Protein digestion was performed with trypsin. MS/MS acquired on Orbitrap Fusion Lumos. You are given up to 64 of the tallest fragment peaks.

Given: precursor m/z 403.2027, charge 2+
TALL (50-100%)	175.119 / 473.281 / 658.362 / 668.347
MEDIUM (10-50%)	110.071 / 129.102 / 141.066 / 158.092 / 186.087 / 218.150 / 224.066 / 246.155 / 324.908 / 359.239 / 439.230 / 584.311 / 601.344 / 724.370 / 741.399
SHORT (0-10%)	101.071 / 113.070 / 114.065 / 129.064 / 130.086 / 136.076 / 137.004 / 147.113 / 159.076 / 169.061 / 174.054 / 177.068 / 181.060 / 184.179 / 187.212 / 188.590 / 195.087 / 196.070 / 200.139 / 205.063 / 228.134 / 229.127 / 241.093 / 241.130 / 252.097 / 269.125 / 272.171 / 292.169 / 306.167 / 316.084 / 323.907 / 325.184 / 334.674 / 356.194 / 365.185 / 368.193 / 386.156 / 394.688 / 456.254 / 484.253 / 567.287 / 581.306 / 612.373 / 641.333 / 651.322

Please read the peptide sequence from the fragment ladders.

Precursor: m/z 403.2027; charge: 2+; neutral mass: 804.391 Da.

We read the y series from the C-terminus, starting from water plus a proton (19.018):
y1 175.119: +156.101 = R
y2 246.155: +71.036 = A
y3 359.239: +113.084 = L/I
y4 473.281: +114.042 = N
y5 601.344: +128.063 = Q
y6 658.362: +57.018 = G
Last y -> MH+ (whole peptide): 147.04 = M(+15.99)

Peptide matched to the spectrum: M[Oxidation]GQNLAR, computed mass 804.391 Da. The ladders do not distinguish L from I.

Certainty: 99%
Assigned peaks:
  175.119 y1
  246.155 y2
  359.239 y3
  473.281 y4
  601.344 y5
  658.362 y6
  205.063 b2
  158.092 y1-NH3
  229.127 y2-NH3
  456.254 y4-NH3
  584.311 y5-NH3
  641.333 y6-NH3
  141.066 b2-CH4SO
  269.125 b3-CH4SO
  567.287 b6-CH4SO
  177.068 a2
  394.688 prec-NH3++
  186.087 int. GQ
  200.139 int. NL-CO
  228.134 int. NL
  356.194 int. QNL
  101.071 Q immonium